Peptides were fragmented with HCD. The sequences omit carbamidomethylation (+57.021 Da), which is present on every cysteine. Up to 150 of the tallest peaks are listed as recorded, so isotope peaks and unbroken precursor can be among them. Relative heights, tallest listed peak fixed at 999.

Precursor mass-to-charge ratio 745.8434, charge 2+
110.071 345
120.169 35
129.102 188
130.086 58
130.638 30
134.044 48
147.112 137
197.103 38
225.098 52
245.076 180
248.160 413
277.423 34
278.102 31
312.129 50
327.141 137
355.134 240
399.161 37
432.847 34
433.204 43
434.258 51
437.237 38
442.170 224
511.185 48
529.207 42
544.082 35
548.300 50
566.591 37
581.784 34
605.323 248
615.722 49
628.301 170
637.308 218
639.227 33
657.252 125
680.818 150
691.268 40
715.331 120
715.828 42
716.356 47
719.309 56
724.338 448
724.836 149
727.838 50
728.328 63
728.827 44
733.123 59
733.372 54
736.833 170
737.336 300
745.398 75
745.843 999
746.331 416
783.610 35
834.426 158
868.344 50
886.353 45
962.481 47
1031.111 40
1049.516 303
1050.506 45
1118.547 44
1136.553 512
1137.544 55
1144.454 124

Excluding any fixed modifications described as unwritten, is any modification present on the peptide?
Modified: yes (carbamylation on the N-terminus).

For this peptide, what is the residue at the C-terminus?
K = lysine.

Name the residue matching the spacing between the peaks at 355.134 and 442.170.
For a gap of 87.036, the match is serine (S), with residue mass 87.032.

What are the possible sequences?
(carb)-SSHSSQTQGGGSVTK (0.99)

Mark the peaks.
147.11 -> y1 | 248.16 -> y2 | 434.26 -> y4 | 548.30 -> y6 | 605.32 -> y7 | 733.37 -> y8 | 834.43 -> y9 | 962.48 -> y10 | 1049.52 -> y11 | 1136.55 -> y12 | 637.31 -> y13(2+) | 680.82 -> y14(2+) | 355.13 -> b3 | 442.17 -> b4 | 529.21 -> b5 | 657.25 -> b6 | 886.35 -> b8 | 1144.45 -> b12 | 129.10 -> y1-H2O | 130.09 -> y1-NH3 | 716.36 -> y8-NH3 | 1118.55 -> y12-H2O | 628.30 -> y13-H2O(2+) | 511.19 -> b5-H2O | 868.34 -> b8-H2O | 327.14 -> a3 | 736.83 -> p-H2O(2+) | 737.34 -> p-NH3(2+) | 745.84 -> p(2+) | 197.10 -> int. SH-CO | 225.10 -> int. SH | 312.13 -> int. SHS | 399.16 -> int. SHSS | 110.07 -> imm. H

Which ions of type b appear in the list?
b3, b4, b5, b6, b8 and b12.

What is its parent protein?
Prelamin-A/C (LMNA, P02545), residues 403 to 417.

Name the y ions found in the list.
y1, y2, y4, y6, y7, y8, y9, y10, y11, y12, y13 and y14.